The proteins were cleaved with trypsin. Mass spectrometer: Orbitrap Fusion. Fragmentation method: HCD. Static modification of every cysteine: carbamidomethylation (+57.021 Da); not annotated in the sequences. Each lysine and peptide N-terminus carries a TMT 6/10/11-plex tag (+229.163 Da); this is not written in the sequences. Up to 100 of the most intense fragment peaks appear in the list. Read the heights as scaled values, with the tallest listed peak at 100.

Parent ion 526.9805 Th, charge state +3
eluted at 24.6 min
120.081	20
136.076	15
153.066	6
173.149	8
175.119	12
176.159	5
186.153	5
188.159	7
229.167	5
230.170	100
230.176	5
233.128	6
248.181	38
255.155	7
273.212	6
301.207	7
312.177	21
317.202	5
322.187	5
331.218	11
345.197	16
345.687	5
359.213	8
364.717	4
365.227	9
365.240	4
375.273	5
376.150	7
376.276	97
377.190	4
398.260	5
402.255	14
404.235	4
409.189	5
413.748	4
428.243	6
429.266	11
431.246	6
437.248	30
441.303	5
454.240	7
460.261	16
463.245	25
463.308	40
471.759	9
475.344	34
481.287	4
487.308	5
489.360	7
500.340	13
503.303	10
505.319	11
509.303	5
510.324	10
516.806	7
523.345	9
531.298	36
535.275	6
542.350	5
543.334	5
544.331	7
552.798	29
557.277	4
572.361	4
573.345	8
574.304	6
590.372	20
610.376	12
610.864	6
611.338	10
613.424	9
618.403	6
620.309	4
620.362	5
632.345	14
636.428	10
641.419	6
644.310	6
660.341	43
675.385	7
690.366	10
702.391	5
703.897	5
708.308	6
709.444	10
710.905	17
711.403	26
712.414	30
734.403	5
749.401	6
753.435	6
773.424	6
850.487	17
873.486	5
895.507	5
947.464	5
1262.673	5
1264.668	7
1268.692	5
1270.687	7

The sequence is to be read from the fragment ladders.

Taking the precursor at m/z 526.9805 with its charge of 3+, we get a neutral mass of 1577.920 Da.

y series from the C-terminal end, starting value H2O + H+ (19.018):
y1 376.276: +357.258 = K(+229.16)
y2 475.344: +99.068 = V
y3 590.372: +115.028 = D
y4 753.435: +163.063 = Y
y5 850.487: +97.052 = P
Mass difference, last y ion to MH+: 728.44 = an open gap

b ions, from the N-terminus, starting at a proton (1.007):
b1 359.213: +358.206 = E with the terminal +229.16
b2 460.261: +101.048 = T
b3 573.345: +113.084 = L/I

The complement of y 850.487 lies 156.10 from b 573.345: R

The peptide assignment is ETLRPYDVK, for which the calculated mass is 1577.918 Da. Caveat: nothing in these steps tells L from I.

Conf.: almost certain, 99%
Fragment assignments: 136.076 immonium Y; 230.170 tag ion; 331.218 a1+; 359.213 b1+; 365.227 b4++; 376.150 internal PYD; 376.276 y1+; 460.261 b2+; 475.344 y2+; 552.798 b7++; 572.361 y3-H2O+; 573.345 b3+; 590.372 y3+; 610.864 y8++; 712.414 b4-NH3+; 753.435 y4+; 850.487 y5+